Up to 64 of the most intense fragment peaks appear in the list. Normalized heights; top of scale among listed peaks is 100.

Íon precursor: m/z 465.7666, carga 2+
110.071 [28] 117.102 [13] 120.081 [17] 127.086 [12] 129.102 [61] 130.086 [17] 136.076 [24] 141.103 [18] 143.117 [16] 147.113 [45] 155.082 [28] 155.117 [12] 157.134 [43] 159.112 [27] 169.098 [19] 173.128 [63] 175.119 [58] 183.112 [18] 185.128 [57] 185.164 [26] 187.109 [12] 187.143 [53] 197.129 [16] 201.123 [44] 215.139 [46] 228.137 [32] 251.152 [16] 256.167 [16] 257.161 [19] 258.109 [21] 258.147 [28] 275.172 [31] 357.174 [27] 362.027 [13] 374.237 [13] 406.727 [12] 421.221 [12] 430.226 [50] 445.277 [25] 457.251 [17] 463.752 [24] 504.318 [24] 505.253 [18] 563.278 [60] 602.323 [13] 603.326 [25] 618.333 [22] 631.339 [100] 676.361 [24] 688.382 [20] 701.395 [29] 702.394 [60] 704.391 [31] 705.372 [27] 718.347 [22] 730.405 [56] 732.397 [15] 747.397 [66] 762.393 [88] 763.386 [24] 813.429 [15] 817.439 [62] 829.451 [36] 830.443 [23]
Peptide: LSVGEAVQK (confident)
Molecular formula: C40H71N11O14; Calculated mass: 929.5182 Da; Precursor error: +0.5 ppm; Bonds covered: 7 of 8; Precursor neutral mass: 929.519 Da
What each peak is:
110.071 [28][none] 117.102 [13][none] 120.081 [17][none] 127.086 [12][none] 129.102 [61][y1-H2O] 130.086 [17][y1-NH3] 136.076 [24][none] 141.103 [18][none] 143.117 [16][none] 147.113 [45][y1] 155.082 [28][none] 155.117 [12][none] 157.134 [43][none] 159.112 [27][none] 169.098 [19][none] 173.128 [63][a2] 175.119 [58][none] 183.112 [18][b2-H2O] 185.128 [57][none] 185.164 [26][none] 187.109 [12][none] 187.143 [53][none] 197.129 [16][none] 201.123 [44][b2] 215.139 [46][none] 228.137 [32][none] 251.152 [16][none] 256.167 [16][none] 257.161 [19][y2-H2O] 258.109 [21][internal GEA] 258.147 [28][y2-NH3] 275.172 [31][y2] 357.174 [27][internal VGEA] 362.027 [13][none] 374.237 [13][y3] 406.727 [12][none] 421.221 [12][none] 430.226 [50][none] 445.277 [25][y4] 457.251 [17][precursor-NH3++] 463.752 [24][none] 504.318 [24][none] 505.253 [18][none] 563.278 [60][none] 602.323 [13][none] 603.326 [25][none] 618.333 [22][none] 631.339 [100][y6] 676.361 [24][none] 688.382 [20][none] 701.395 [29][none] 702.394 [60][none] 704.391 [31][none] 705.372 [27][none] 718.347 [22][none] 730.405 [56][y7] 732.397 [15][none] 747.397 [66][none] 762.393 [88][none] 763.386 [24][none] 813.429 [15][none] 817.439 [62][y8] 829.451 [36][none] 830.443 [23][none]

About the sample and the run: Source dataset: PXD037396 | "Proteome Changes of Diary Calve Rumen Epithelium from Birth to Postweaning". Species: Bos taurus. Conditions of this sample: strain: Holstein; material: rumen epithelium. Cleaved with trypsin. The instrument was Q Exactive HF, and the fragmentation method was HCD.